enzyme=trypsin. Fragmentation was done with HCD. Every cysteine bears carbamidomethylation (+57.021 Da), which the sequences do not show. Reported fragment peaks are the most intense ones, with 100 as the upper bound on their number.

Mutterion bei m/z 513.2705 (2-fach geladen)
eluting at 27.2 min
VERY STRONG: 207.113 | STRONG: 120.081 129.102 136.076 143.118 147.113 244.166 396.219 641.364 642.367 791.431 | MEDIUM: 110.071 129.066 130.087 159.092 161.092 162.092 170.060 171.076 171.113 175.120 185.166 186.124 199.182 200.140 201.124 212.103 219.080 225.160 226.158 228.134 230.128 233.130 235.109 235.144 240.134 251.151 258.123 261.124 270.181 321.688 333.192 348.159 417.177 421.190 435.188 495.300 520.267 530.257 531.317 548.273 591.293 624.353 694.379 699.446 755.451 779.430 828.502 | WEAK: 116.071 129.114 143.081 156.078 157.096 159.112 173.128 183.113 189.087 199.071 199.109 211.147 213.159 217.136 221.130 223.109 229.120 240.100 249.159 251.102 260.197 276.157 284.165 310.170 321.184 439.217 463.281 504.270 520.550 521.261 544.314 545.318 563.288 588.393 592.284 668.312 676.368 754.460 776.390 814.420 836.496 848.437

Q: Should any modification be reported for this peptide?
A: Negative.

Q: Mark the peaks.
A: 207.113 -> a2, 396.219 -> y7++, 136.076 -> immonium Y, 120.081 -> immonium F, 129.102 -> y1-H2O, 147.113 -> y1, 791.431 -> y7, 244.166 -> y2, 694.379 -> y6, 531.317 -> y5, 130.087 -> y1-NH3, 235.109 -> b2, 435.188 -> PYSS internal, 548.273 -> PYSSL internal, 226.158 -> y2-H2O, 348.159 -> PYS internal, 504.270 -> prec-H2O++, 676.368 -> y6-H2O

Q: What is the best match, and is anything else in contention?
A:
- SFPYSSLPK (98%)

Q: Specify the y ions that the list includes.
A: y1, y2, y5, y6 and y7.

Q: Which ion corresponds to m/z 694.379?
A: The annotation at m/z 694.379 is y6, which stands for the last 6 residues (YSSLPK), charge 1+.

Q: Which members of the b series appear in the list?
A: b2.

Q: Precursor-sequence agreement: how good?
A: m/z (calc) = 513.2687; error = +3.4 ppm.